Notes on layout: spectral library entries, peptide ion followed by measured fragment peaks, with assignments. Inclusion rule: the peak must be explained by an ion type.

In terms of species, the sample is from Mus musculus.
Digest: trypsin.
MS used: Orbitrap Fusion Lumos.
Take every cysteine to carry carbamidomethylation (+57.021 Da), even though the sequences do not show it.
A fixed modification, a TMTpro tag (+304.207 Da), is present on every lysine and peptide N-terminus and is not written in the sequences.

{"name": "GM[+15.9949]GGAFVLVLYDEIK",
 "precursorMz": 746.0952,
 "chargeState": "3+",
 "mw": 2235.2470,
 "mz": [120.081, 136.076, 185.165, 213.160, 219.151, 245.078, 247.144, 249.161, 251.104, 277.155, 279.099, 305.215, 362.237, 392.183, 408.143, 451.322, 509.272, 521.226, 559.315, 564.406, 623.316, 630.353, 666.357, 675.440, 694.352, 777.425, 790.464, 808.476, 813.430, 841.423, 876.495, 940.492, 971.540, 989.578, 1053.577, 1084.627, 1088.646, 1152.648, 1183.689],
 "intensity": [81, 14, 9, 8, 5, 4, 2, 5, 2, 2, 5, 5, 2, 4, 4, 62, 2, 2, 1, 27, 15, 6, 4, 6, 100, 12, 2, 23, 5, 88, 11, 50, 17, 9, 17, 5, 2, 4, 1],
 "ion": ["imm F", "imm Y", "int VL-CO", "int VL", "int FV-CO", "int DE", "int FV", "int LY-CO", "int YD-CO", "int LY", "int YD", "intact tag", "b1", "int LYD", "int YDE", "y1", "b2", "int LYDE", "b4-CH4SO", "y2", "b4", "b5-CH4SO", "a5", "y3-H2O", "b5", "b6-CH4SO", "y4-H2O", "y4", "a6", "b6", "b7-CH4SO", "b7", "y5", "b8-CH4SO", "b8", "y6", "b9-CH4SO", "b9", "y7"]}
Probability correct: 99%

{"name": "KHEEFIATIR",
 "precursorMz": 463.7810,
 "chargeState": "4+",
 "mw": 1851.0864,
 "mz": [102.055, 110.072, 120.081, 158.093, 175.119, 187.145, 215.140, 267.110, 271.177, 288.204, 292.197, 305.218, 335.212, 369.265, 372.226, 378.227, 389.252, 437.793, 442.280, 443.266, 460.289, 502.314, 566.836, 573.375, 640.371, 720.444, 831.476, 849.491, 978.536, 1115.590],
 "intensity": [49, 93, 71, 10, 52, 13, 7, 6, 18, 11, 36, 10, 41, 89, 12, 44, 23, 96, 10, 10, 100, 25, 48, 47, 11, 42, 6, 24, 16, 7],
 "ion": ["imm E", "imm H", "imm F", "y1-NH3", "y1", "int TI-CO", "int TI", "int HE", "y2-NH3", "y2", "b2^3", "intact tag", "b3^3", "b1^2", "y3-NH3", "b4^3", "y3", "b2^2", "y4-H2O", "y4-NH3", "y4", "b3^2", "b4^2", "y5", "b5^2", "y6", "y7-H2O", "y7", "y8", "y9"]}
Probability correct: 99%